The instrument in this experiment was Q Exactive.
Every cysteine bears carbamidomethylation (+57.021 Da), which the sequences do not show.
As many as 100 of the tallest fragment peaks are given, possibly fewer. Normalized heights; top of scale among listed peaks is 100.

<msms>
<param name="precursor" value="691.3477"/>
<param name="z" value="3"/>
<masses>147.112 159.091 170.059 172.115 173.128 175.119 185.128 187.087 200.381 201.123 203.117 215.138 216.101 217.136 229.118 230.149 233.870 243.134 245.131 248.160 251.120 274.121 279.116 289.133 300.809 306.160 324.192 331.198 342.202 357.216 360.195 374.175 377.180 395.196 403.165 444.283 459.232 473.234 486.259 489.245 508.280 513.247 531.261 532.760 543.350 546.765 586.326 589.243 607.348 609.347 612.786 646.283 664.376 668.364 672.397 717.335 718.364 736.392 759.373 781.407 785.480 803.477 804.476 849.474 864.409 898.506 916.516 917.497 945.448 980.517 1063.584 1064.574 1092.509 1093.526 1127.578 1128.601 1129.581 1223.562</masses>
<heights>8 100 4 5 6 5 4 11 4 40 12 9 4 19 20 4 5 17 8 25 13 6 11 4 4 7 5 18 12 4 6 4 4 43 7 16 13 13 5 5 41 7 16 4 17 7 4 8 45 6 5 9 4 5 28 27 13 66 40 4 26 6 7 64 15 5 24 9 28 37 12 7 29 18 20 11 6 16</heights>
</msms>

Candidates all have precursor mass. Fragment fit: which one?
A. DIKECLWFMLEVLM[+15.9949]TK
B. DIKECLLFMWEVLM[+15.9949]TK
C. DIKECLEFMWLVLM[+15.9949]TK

A, i.e. DIKECLWFMLEVLM[+15.9949]TK. The b and y ions that match come to 19 for A, 11 for B and 10 for C.

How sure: very strong
Fragment assignments: y1 at 147.112; Imm-W at 159.091; a2 at 201.123; internal LE-CO at 215.138; internal ML-CO at 217.136; b2 at 229.118; y2-H2O at 230.149; internal LE at 243.134; internal ML at 245.131; y2 at 248.160; internal FM-CO at 251.120; internal CL at 274.121; internal FM at 279.116; internal LEV-H2O at 324.192; y3-CH4SO at 331.198; internal LEV at 342.202; b3 at 357.216; internal VLM[+15.9949] at 360.195; internal MLE at 374.175; y3-H2O at 377.180; y3 at 395.196; internal ECL at 403.165; y4-CH4SO at 444.283; b7++ at 473.234; b4 at 486.259; internal EVLM[+15.9949] at 489.245; y4 at 508.280; internal IKEC at 531.261; y5-CH4SO at 543.350; b8++ at 546.765; internal ECLW at 589.243; y5 at 607.348; b5 at 646.283; y6-CH4SO at 672.397; y6 at 736.392; b6 at 759.373; y7-CH4SO at 785.480; y7 at 849.474; y8-CH4SO at 916.516; b7 at 945.448; y8 at 980.517; y9-CH4SO at 1063.584; y9-CH4SO isotope at 1064.574; b8 at 1092.509; b8 isotope at 1093.526; y9 at 1127.578; b9 at 1223.562